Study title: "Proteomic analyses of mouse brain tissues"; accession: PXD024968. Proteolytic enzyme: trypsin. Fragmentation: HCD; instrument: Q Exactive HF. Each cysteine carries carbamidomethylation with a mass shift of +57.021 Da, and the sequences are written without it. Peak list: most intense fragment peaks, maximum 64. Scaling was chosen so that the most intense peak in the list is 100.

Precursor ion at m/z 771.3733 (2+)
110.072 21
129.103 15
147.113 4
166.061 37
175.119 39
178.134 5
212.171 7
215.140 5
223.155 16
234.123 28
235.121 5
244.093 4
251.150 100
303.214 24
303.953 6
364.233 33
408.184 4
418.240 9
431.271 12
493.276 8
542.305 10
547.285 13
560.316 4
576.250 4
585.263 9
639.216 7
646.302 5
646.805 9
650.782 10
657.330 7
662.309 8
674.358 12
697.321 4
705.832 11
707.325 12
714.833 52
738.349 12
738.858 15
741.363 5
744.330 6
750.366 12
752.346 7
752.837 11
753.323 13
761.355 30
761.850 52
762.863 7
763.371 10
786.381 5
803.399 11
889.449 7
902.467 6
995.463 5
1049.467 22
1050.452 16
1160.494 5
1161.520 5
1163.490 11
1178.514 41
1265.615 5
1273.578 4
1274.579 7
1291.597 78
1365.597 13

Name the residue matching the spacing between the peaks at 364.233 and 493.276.
That is a gap of 129.043, so it matches glutamate (E) (residue mass 129.043).

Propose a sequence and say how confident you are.
* IHLECQVDEDRK 0.99

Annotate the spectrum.
y1 147.113; y2 303.214; y3 418.240; y4 547.285; y5 662.309; y8 1049.467; y9 1178.514; y10 1291.597; y10(2+) 646.302; y11(2+) 714.833; b2 251.150; b3 364.233; b4 493.276; b8 995.463; y1-18 129.103; y9-18 1160.494; y10-18 1273.578; y10-17 1274.579; y11-18(2+) 705.832; a2 223.155; parent-17(2+) 762.863; immonium H 110.072; parent-17(2+)+i 763.371

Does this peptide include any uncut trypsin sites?
Missed cleavage count: 1; located after R11.

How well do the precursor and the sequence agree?
+1.1 ppm, based on a calculated m/z of 771.3725.

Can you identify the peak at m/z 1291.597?
The peak at m/z 1291.597 is assigned to y10, which represents the last 10 residues (LECQVDEDRK), charge 1+.

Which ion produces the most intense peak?
The peak at m/z 251.150 belongs to b2, i.e. the first 2 residues (IH), charge 1+.